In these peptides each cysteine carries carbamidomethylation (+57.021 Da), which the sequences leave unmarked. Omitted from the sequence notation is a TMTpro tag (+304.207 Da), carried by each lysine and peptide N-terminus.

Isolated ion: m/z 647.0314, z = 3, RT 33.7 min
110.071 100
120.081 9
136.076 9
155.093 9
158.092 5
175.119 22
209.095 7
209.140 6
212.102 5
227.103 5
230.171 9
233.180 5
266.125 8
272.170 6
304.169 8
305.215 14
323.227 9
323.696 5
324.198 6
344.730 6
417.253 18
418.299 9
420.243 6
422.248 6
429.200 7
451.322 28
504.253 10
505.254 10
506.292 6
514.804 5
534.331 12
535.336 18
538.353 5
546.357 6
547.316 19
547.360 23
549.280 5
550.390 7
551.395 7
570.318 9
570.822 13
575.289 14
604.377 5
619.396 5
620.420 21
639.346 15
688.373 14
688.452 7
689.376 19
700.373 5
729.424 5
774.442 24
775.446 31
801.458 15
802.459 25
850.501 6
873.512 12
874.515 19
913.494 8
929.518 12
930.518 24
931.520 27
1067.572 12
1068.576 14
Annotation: 110.071: Imm-H, 158.092: y1-NH3, 175.119: y1, 305.215: whole tag, 504.253: y6, 547.316: b4, 575.289: y7, 688.373: y8, 774.442: b6, 801.458: y9, 873.512: b7, 929.518: y10
Sequences that fit:
  GGAGVQVHQLLAGSGGAR 0.99
Mods: only the fixed ones
Elemental formula: C76[13C]7H140N26[15N]2O25
Calculated monoisotopic mass: 1938.0720 Da
Mass error: +0.2 ppm
Bonds covered: 9 of 17
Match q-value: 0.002
Precursor neutral mass: 1938.072 Da

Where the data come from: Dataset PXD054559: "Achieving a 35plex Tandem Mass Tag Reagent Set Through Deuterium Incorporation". Organism(s): Homo sapiens. Proteins were digested with trypsin. Fragmentation was carried out by HCD.